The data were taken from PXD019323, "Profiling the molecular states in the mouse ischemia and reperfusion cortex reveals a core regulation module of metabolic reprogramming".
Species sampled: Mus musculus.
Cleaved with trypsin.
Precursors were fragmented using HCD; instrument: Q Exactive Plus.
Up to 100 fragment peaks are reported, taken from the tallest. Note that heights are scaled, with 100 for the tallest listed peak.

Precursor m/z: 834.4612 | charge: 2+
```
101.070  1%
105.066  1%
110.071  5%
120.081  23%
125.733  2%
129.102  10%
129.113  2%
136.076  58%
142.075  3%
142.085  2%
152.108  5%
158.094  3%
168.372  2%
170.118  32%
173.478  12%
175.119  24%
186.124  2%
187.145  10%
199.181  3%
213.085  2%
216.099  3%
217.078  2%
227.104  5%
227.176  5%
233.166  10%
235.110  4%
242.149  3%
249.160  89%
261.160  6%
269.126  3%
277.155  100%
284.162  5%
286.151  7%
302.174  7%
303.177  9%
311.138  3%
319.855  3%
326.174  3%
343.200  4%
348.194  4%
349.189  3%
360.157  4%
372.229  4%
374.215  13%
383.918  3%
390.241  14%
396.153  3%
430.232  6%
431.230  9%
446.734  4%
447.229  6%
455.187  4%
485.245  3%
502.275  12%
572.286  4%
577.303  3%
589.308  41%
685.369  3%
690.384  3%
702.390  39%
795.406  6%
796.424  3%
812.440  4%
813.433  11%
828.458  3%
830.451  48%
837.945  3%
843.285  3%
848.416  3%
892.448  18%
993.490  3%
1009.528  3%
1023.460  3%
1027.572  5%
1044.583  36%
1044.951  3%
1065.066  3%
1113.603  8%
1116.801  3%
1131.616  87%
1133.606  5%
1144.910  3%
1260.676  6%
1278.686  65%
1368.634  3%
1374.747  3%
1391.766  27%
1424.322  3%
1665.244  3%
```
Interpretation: YLLFSK[hydroxyisobutyryl]QLSQAQR (0.90)
Modified residues: hydroxyisobutyrylation on K6
Formula: C76H122N20O22
Precursor mass error: +2.2 ppm
Explained intensity: 77%
Protein match: Tetratricopeptide repeat protein 19, mitochondrial (Ttc19, Q8CC21)
Species: Mus musculus
Matched peaks:
* 175.119 = y(1)
* 303.177 = y(2)
* 374.215 = y(3)
* 502.275 = y(4)
* 589.308 = y(5)
* 702.390 = y(6)
* 830.451 = y(7)
* 1044.583 = y(8)
* 1131.616 = y(9)
* 1278.686 = y(10)
* 1391.766 = y(11)
* 277.155 = b(2)
* 390.241 = b(3)
* 158.094 = y(1)-17
* 286.151 = y(2)-17
* 485.245 = y(4)-17
* 572.286 = y(5)-17
* 685.369 = y(6)-17
* 812.440 = y(7)-18
* 1113.603 = y(9)-18
* 1260.676 = y(10)-18
* 1374.747 = y(11)-17
* 372.229 = b(3)-18
* 249.160 = a(2)
* 199.181 = internal LL-28
* 216.099 = internal SQ
* 227.176 = internal LL
* 233.166 = internal LF-28
* 235.110 = internal FS
* 242.149 = internal QL
* 261.160 = internal LF
* 284.162 = internal SK[hydroxyisobutyryl]-18
* 302.174 = internal SK[hydroxyisobutyryl]
* 343.200 = internal K[hydroxyisobutyryl]Q
* 348.194 = internal LFS
* 430.232 = internal SK[hydroxyisobutyryl]Q
* 577.303 = internal FSK[hydroxyisobutyryl]Q
* 101.070 = imm(Q)
* 120.081 = imm(F)
* 129.113 = imm(R)
* 136.076 = imm(Y)